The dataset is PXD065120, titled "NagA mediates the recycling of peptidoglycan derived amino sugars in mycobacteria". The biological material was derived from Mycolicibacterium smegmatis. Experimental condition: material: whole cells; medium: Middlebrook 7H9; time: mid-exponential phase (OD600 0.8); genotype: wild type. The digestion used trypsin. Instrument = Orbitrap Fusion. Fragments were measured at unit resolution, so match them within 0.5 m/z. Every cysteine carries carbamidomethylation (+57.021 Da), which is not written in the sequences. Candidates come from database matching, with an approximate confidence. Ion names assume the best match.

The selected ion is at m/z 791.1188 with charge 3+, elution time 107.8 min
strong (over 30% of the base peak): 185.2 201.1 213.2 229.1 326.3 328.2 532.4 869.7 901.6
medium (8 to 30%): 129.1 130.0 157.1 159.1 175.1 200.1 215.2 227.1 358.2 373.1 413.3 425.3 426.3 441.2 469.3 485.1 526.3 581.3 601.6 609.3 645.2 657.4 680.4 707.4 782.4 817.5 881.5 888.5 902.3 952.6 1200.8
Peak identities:
175.1 → y1
532.4 → y4
881.5 → y7
952.6 → y8
526.3 → y14+++
901.6 → y16++
601.6 → y16+++
213.2 → b2
328.2 → b3
441.2 → b4
157.1 → y1-H2O
185.2 → a2
413.3 → a4
Interpretation: LVDIEPEVVIAQLAHVIPIM(ox)R
How sure: very high, 99%
Modifications: oxidation on M20; Formula: C108H183N27O30S; Mass error: +0.0 ppm; Matched intensity: 42%; Measured neutral mass: 2370.335 Da